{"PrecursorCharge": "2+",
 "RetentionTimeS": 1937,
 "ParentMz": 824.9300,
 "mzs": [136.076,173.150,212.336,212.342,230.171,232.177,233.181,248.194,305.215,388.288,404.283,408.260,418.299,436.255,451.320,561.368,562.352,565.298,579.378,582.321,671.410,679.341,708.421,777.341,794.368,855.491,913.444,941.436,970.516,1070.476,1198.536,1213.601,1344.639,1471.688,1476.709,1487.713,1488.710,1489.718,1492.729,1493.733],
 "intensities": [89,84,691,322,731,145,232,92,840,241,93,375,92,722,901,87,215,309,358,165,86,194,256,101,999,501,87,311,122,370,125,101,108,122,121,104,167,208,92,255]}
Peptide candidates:
1) (tmtpro)-MENDFEQK(tmtpro) | high, 99%
PTMs: a TMTpro tag on the N-terminus and a TMTpro tag on K8; Mass error: +1.9 ppm; Bond coverage: 7 of 7; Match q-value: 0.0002; Residues the ladder does not order: none
Labelled peaks:
  794.37 b4
  451.32 y1
  305.22 tag ion
  436.26 b1
  855.49 y4
  408.26 a1
  1070.48 b6
  579.38 y2
  941.44 b5
  565.30 b2
  708.42 y3
  562.35 y2-NH3
  679.34 b3
  1198.54 b7
  970.52 y5
  777.34 b4-NH3
  1213.60 y7
  561.37 y2-H2O
  913.44 a5

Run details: Material from Rattus norvegicus was analysed. Protease for the digest: trypsin. MS2 spectra: HCD, acquired on Orbitrap Fusion.